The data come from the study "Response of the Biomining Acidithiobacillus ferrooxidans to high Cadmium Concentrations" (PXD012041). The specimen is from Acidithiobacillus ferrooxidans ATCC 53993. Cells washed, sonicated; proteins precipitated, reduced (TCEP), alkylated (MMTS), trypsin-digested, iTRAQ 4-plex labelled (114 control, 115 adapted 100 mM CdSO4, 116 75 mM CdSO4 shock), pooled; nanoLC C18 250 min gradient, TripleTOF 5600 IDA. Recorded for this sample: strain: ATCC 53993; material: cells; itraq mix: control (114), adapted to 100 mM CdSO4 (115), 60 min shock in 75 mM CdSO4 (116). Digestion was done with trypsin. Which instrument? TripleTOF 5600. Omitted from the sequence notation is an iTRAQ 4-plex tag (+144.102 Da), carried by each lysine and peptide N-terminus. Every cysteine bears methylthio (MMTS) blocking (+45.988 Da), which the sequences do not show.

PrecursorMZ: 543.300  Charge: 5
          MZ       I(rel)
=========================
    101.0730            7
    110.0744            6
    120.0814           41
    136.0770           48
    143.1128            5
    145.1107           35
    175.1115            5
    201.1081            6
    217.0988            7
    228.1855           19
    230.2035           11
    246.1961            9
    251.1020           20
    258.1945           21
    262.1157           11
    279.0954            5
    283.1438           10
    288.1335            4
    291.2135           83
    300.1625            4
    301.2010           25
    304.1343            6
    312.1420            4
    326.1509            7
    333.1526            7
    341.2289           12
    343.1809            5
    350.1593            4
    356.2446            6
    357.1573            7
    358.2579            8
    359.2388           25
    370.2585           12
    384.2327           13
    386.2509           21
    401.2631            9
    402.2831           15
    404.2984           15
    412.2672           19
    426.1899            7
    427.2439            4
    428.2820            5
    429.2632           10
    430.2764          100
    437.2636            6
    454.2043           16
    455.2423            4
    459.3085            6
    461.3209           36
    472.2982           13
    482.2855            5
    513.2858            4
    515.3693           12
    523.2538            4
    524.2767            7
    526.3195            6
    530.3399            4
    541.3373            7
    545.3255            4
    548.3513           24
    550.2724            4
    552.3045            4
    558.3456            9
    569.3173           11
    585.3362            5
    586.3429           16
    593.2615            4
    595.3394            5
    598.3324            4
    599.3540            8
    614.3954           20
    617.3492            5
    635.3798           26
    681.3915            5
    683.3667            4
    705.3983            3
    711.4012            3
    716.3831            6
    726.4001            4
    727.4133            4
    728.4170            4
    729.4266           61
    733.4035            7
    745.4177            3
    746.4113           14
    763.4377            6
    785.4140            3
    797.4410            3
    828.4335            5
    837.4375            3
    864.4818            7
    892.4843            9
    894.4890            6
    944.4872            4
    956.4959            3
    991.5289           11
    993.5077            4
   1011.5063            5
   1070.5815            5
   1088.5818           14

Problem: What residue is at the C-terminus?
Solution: K, that is, lysine.

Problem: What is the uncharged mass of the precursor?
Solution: 2711.464 Da, the result of (m/z minus 1.00728) times 5.

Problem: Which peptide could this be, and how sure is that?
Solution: ITALADYFNAQKPPMQSSGIK
Confidence: 99%

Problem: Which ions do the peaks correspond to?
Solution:
291.21: y1
404.30: y2
461.32: y3
548.35: y4
635.38: y5
763.44: y6
894.49: y7
991.53: y8
1088.58: y9
785.41: y19³⁺
258.19: b1
359.24: b2
430.28: b3
614.40: b5
729.43: b6
892.48: b7
530.34: y4-H2O
746.41: y6-NH3
1070.58: y9-H2O
341.23: b2-H2O
412.27: b3-H2O
402.28: a3
251.10: int DY-CO
262.12: int FN
279.10: int DY
326.15: int PPM
333.15: int FNA
357.16: int PMQ
401.26: int QK
472.30: int AQK
586.34: int NAQK
120.08: imm. F
136.08: imm. Y

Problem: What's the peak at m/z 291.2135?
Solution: That's y1 at m/z 291.2135, in other words the last residue (K), charge 1+.

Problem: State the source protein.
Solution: Cytochrome C552 (DN052_11970, A0A2W1K3C0), residues 123 to 143.

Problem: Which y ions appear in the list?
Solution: y1, y2, y3, y4, y5, y6, y7, y8, y9 and y19.